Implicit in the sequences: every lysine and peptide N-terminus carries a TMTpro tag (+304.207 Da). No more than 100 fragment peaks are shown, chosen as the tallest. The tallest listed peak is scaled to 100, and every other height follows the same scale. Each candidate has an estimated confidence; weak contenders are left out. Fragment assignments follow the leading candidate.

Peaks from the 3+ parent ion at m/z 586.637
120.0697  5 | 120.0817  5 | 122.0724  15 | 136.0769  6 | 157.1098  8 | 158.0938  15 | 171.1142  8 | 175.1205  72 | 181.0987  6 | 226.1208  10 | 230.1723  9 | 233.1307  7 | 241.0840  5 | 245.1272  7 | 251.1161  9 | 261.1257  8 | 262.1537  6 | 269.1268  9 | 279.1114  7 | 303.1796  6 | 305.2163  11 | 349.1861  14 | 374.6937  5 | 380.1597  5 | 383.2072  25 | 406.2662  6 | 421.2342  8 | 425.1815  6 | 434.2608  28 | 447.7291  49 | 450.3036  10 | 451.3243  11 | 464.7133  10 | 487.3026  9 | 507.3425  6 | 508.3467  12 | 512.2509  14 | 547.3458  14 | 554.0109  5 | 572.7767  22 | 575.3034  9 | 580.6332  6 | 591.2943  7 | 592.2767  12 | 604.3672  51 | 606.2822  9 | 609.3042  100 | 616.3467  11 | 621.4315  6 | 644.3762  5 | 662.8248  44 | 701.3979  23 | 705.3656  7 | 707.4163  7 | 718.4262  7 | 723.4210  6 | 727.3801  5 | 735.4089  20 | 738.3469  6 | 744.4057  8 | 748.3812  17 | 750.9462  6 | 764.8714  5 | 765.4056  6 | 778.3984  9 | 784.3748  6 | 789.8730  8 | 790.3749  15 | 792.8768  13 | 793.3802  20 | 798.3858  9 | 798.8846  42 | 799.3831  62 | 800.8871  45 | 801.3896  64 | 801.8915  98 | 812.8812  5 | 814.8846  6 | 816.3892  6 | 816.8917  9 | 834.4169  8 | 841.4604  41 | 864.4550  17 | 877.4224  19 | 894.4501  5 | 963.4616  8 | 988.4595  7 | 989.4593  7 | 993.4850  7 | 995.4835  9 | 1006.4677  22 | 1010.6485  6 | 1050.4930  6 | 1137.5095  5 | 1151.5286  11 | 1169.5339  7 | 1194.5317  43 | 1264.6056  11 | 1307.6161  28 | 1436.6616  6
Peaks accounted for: 175.12 (y1) | 262.15 (y2) | 349.19 (y3) | 512.25 (y4) | 609.30 (y5) | 765.41 (y6) | 383.21 (y6++) | 894.45 (y7) | 447.73 (y7++) | 606.28 (y10++) | 662.82 (y11++) | 434.26 (b1) | 547.35 (b2) | 604.37 (b3) | 735.41 (b4) | 864.46 (b5) | 575.30 (b7++) | 705.37 (b9++) | 157.11 (y1-H2O) | 158.09 (y1-NH3) | 245.13 (y2-NH3) | 591.29 (y5-H2O) | 592.28 (y5-NH3) | 748.38 (y6-NH3) | 374.69 (y6-NH3++) | 877.42 (y7-NH3) | 1006.47 (y8-NH3) | 1137.51 (y9-NH3) | 1194.53 (y10-NH3) | 1307.62 (y11-NH3) | 406.27 (a1) | 707.42 (a4) | 580.63 (parent-H2O+++) | 171.11 (LG internal) | 233.13 (PY-CO internal) | 261.13 (PY internal) | 136.08 (Imm-Y) | 305.22 (cleaved tag)
Leading candidate: ELGMEERPYSSR, 0.99
Chemical formula: C68[13C]7H121N19[15N]2O25S
Protein: ADP-ribosylhydrolase ARH3 (Adprs, Q8CG72)
Measured neutral mass: 1756.889 Da
Stretches of unproven order: none

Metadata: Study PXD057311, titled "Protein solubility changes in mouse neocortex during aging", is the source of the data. The sample was sourced from Mus musculus. The sample: run type: fraction series; material: neocortex; fraction: basic pH fraction 42. Proteins were subjected to digestion with trypsin. Instrument = Orbitrap Exploris 480; fragmentation = HCD.